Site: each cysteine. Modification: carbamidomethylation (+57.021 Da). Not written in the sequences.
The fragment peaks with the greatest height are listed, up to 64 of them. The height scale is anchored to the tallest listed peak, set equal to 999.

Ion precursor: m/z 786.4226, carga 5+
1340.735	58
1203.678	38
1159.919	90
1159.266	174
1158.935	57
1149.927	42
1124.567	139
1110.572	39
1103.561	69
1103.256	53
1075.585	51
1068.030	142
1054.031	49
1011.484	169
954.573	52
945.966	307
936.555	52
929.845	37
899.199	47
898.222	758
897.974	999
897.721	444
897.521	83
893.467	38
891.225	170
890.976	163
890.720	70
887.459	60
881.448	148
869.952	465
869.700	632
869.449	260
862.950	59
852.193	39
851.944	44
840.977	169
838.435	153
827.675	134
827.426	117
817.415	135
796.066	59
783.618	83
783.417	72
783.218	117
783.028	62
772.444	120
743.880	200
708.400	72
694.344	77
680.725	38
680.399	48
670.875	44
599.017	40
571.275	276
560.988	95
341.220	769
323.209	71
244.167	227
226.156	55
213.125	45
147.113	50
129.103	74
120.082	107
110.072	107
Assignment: SSVYRRYNDFVVFQEMLLHKFPYRMVPALPPK
Probability: 99%
Calculated mass: 3927.0480 Da | Intensity explained: 42% | Backbone bonds with an ion: 16 of 31 | Protein's organism: Homo sapiens | Neutral mass: 3927.077 Da
Peaks accounted for: 147.113 = y1 +K | 244.167 = y2 +P | 341.220 = y3 +P | 708.400 = y12++ | 772.444 = y13++ +K | 840.977 = y14++ +H | 560.988 = y14+++ | 897.521 = y15++ +L | 929.845 = y23+++ | 571.275 = b9++ | 694.344 = b11++ +FV | 743.880 = b12++ +V | 817.415 = b13++ +F | 881.448 = b14++ +Q | 945.966 = b15++ +E | 1011.484 = b16++ +M | 1068.030 = b17++ +L | 1124.567 = b18++ +L | 838.435 = b20+++ +HK | 887.459 = b21+++ +F | 1158.935 = b28+++ | 129.103 = y1-H2O | 226.156 = y2-H2O | 323.209 = y3-H2O | 1075.585 = y18-NH3++ | 110.072 = immonium H | 120.082 = immonium F | 1159.266 = b28+++ isotope

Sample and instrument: Sample species: Homo sapiens. Digestion protease: trypsin. Fragmentation by HCD.